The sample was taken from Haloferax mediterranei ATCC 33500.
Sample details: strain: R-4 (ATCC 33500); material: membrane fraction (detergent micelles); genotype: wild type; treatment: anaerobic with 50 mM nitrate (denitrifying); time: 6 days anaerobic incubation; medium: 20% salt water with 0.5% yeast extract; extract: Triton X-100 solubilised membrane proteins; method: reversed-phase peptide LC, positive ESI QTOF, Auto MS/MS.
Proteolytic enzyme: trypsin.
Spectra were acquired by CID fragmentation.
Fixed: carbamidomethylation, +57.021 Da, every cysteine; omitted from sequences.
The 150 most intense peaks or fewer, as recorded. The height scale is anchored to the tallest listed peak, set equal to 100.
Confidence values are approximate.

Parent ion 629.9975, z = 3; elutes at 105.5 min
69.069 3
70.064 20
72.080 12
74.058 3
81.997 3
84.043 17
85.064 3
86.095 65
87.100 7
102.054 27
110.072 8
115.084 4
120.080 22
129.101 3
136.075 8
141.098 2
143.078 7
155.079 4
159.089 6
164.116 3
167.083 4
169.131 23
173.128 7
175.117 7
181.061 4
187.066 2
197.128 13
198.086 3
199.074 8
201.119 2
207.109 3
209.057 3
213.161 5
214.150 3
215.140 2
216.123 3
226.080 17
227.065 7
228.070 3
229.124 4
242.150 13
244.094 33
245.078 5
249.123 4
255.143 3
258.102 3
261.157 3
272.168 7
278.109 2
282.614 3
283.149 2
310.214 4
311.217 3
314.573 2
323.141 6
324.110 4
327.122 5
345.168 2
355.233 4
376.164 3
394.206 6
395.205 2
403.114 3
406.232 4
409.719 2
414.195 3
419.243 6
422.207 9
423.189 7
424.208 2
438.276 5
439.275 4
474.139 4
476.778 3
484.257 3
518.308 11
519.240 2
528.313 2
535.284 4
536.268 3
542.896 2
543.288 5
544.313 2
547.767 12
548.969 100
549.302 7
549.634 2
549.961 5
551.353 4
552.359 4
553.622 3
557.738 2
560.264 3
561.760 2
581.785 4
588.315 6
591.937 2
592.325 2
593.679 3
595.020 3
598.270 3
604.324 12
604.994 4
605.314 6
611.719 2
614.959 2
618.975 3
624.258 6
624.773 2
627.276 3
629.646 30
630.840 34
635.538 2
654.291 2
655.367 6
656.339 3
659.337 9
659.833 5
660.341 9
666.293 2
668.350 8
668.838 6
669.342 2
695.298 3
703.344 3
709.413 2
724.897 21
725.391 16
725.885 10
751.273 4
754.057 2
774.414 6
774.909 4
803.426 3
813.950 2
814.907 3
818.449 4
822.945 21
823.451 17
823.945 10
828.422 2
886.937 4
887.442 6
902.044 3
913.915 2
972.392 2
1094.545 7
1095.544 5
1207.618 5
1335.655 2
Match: ENPVLQIFEYHVFPR
Conf.: 99%
Mods: none
Chemical formula: C90H130N22O23
Share of listed intensity explained: 60%
Protein match: Tyrosine--tRNA ligase (tyrS, I3R0X8)
Residues: 255-269
Organism: Haloferax mediterranei
Explained peaks: immonium P = 70.06, immonium V = 72.08, immonium E-H2O = 84.04, immonium L/I = 86.10, immonium L/I isotope = 87.10, a1 = 102.05, immonium H = 110.07, immonium F = 120.08, immonium Y = 136.08, internal PV-CO = 169.13, y1 = 175.12, internal PV = 197.13, internal VL = 213.16, b2-H2O = 226.08, b2-NH3 = 227.07, b2-NH3 isotope = 228.07, internal LQ = 242.15, b2 = 244.09, y2-NH3 = 255.14, y2 = 272.17, internal PVL = 310.21, b3-H2O = 323.14, internal LQI = 355.23, y6++ = 409.72, y3 = 419.24, b4-H2O = 422.21, b4-NH3 = 423.19, y4 = 518.31, b5-H2O = 535.28, b5-NH3 = 536.27, y8++ = 547.77, y13+++ = 548.97, y13+++ isotope = 549.30, y13+++ 2nd isotope = 549.63, internal PVLQI = 551.35, y9++ = 604.32, y5 = 655.37, y10-H2O++ = 659.34, y10-H2O++ isotope = 659.83, y10++ = 668.35, y11++ = 724.90, y12++ = 774.41, y12++ isotope = 774.91, y13-H2O++ = 813.95, y13++ = 822.95, y13++ isotope = 823.45, y8 = 1094.55, y8 isotope = 1095.54, y9 = 1207.62